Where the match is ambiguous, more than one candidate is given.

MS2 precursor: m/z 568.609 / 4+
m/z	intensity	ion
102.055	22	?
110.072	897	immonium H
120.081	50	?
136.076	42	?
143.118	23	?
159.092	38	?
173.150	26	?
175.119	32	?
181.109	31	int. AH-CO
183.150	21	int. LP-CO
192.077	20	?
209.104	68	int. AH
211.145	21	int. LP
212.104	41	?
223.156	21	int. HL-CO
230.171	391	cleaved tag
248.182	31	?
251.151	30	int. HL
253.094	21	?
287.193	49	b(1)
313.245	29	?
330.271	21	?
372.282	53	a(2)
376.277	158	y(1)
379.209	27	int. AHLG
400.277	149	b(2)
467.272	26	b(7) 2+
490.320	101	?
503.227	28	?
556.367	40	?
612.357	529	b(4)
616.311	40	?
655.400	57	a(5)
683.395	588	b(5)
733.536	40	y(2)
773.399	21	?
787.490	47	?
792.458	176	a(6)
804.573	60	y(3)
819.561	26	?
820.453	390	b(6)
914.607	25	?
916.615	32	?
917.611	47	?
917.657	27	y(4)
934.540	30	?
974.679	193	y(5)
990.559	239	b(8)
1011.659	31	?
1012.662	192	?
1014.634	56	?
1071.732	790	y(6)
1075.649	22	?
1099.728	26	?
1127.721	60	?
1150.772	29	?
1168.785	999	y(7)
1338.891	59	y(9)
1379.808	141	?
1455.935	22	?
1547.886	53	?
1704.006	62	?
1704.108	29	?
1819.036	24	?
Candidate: [+229.1629]-GLPDAHLGLPPGLAK[+229.1629]K[+229.1629], 99%
Modifications: a TMT 6/10/11-plex tag on the N-terminus, a TMT 6/10/11-plex tag on K15 and a TMT 6/10/11-plex tag on K16 | Elemental formula: C97[13C]12H182N23[15N]3O25 | Theoretical neutral mass: 2270.4083 Da | Bonds covered: 14 of 15 | Protein: Protein Wiz (WIZ, O95785) | Location: 919-934 | Species: Homo sapiens | Neutral mass: 2270.407 Da

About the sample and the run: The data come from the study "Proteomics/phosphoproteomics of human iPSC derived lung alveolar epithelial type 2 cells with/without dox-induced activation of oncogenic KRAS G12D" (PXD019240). Species: Homo sapiens. The sample: strain: iPSC line with NKX2-1 GFP and SFTPC tdTomato reporters; material: iPSC-derived alveolar epithelial type 2 cells; genotype: doxycycline-inducible KRAS G12D in AAVS1; extract: whole proteome; tmt mix: doxycycline vs vehicle. Protein cleavage by trypsin. Mass spectrometer: Q Exactive HF-X. Fragment peaks have been charge-reduced to 1+ wherever their charge could be determined.